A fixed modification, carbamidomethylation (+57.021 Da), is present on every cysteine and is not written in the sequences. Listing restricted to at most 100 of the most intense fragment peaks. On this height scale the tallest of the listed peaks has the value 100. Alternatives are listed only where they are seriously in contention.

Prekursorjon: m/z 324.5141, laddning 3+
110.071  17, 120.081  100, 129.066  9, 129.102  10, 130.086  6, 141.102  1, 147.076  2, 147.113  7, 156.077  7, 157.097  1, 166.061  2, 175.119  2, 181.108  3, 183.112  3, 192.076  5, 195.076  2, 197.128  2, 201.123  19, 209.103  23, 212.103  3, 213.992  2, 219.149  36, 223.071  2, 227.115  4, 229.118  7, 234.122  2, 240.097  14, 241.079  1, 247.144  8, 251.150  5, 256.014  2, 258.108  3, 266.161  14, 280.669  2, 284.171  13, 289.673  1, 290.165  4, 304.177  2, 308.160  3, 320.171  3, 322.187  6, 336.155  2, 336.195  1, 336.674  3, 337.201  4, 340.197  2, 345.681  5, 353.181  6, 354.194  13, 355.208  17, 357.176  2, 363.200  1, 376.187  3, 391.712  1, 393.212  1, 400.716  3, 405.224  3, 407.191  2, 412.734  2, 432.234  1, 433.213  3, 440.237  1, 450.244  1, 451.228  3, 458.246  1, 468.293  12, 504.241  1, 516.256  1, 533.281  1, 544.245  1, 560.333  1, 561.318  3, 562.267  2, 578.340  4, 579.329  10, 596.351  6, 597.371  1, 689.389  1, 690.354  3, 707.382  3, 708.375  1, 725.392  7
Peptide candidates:
- FVEQLAHK [very high, 99%]
PTMs: none
Formula: C45H70N12O12
Calculated monoisotopic mass: 970.5236 Da
Mass error: -3.2 ppm
Bond coverage: 7 of 7
Neutral mass: 970.520 Da
Residues whose order the peaks leave open: none
Marked peaks: 110.071: immonium H; 120.081: immonium F; 129.102: y1-H2O; 130.086: y1-NH3; 147.113: y1; 181.108: int AH-CO; 201.123: int VE-CO; 209.103: int AH; 219.149: a2; 229.118: int VE; 240.097: int EQ-H2O; 247.144: b2; 258.108: int EQ; 266.161: y2-H2O; 284.171: y2; 290.165: y5-NH3++; 322.187: int LAH; 354.194: y6-H2O++; 355.208: y3; 357.176: int VEQ; 363.200: y6++; 376.187: b3; 412.734: y7++; 450.244: int QLAH; 468.293: y4; 504.241: b4; 579.329: y5-NH3; 596.351: y5; 707.382: y6-H2O; 725.392: y6

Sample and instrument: Sample species: Homo sapiens. Acquired with HCD fragmentation.